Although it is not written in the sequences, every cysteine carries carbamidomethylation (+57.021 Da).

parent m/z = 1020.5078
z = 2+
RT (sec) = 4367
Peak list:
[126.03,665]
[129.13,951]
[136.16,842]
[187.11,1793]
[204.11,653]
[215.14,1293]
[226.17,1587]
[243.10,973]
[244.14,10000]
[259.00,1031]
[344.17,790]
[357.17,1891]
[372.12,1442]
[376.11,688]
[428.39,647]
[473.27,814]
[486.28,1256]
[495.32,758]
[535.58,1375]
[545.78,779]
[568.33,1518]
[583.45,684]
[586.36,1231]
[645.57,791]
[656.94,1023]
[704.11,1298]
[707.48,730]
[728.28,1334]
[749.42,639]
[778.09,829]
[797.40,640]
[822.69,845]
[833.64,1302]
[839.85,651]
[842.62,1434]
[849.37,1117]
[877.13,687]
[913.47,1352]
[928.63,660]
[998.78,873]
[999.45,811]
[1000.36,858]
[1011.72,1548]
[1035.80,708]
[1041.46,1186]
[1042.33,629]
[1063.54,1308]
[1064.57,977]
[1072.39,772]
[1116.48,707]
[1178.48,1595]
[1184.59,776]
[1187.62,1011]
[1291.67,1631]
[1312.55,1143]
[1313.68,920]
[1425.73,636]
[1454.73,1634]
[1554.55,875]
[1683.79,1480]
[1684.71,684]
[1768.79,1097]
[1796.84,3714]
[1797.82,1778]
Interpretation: TLEELYLDANQIEELPK and a sodium ion in place of a proton (+21.982 Da), position not fixed by the fragments
Conf.: fairly high, 90%
Precursor neutral mass: 2039.001 Da
Marked peaks: 129.13 (y1-H2O), 136.16 (imm Y), 187.11 (a2), 215.14 (b2), 226.17 (y2-H2O), 244.14 (y2), 344.17 (b3), 357.17 (y3), 473.27 (b4), 486.28 (y4), 568.33 (b5-H2O), 586.36 (b5), 728.28 (y6 or y12²⁺), 749.42 (b6), 839.85 (y14-H2O²⁺), 849.37 (y14²⁺), 913.47 (y15²⁺), 999.45 (b8), 1011.72 (prec-H2O²⁺), 1041.46 (y9), 1042.33 (y9 M+1), 1178.48 (y10), 1184.59 (b10), 1291.67 (y11), 1312.55 (b11), 1313.68 (b11 M+1), 1425.73 (b12), 1454.73 (y12), 1683.79 (b14), 1684.71 (b14 M+1), 1796.84 (b15), 1797.82 (b15 M+1)

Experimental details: Taxonomy: Homo sapiens. Conditions of this sample: strain: HEK293T; material: cells; treatment: biotin; extract: streptavidin pull-down of biotinylated proteins. Proteolysis was carried out with trypsin. Setup: Orbitrap Fusion, HCD. Low-resolution MS/MS; allow 0.5 m/z on fragment masses.